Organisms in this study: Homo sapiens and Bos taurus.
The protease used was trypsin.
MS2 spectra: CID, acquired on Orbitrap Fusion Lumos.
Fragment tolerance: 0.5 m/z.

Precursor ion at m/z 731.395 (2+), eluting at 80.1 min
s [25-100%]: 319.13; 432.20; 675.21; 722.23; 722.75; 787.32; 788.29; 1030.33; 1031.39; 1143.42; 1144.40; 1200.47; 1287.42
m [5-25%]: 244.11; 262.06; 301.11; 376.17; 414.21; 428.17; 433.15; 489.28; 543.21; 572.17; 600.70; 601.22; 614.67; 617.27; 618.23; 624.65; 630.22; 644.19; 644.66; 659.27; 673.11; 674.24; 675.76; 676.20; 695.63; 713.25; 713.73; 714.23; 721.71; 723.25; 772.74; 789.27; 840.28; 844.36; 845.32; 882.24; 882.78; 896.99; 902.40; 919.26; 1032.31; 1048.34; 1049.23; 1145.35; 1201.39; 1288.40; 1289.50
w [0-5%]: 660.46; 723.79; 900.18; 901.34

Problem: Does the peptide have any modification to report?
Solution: Yes. Present: a TMT 6/10/11-plex tag on the N-terminus.

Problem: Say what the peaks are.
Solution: 262.06 = y2 +SR; 376.17 = y3 +N; 489.28 = y4 +L; 618.23 = y5 +E; 675.21 = y6 +G; 788.29 = y7 +L; 301.11 = b1 +[+229.1629]-A; 617.27 = b5; 674.24 = b6 +G; 787.32 = b7 +L; 844.36 = b8 +G; 1200.47 = b11 +ELN; 1287.42 = b12 +S; 244.11 = y2-H2O; 601.22 = y5-NH3; 414.21 = y8-H2O 2+; 572.17 = y12-H2O 2+; 722.23 = parent-H2O 2+; 789.27 = y7 13C; 1201.39 = b11 13C; 1288.40 = b12 13C

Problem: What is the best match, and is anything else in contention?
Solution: [+229.1629]-AAGTSGLGELNSR
P(correct): 99%
Could also be: n/a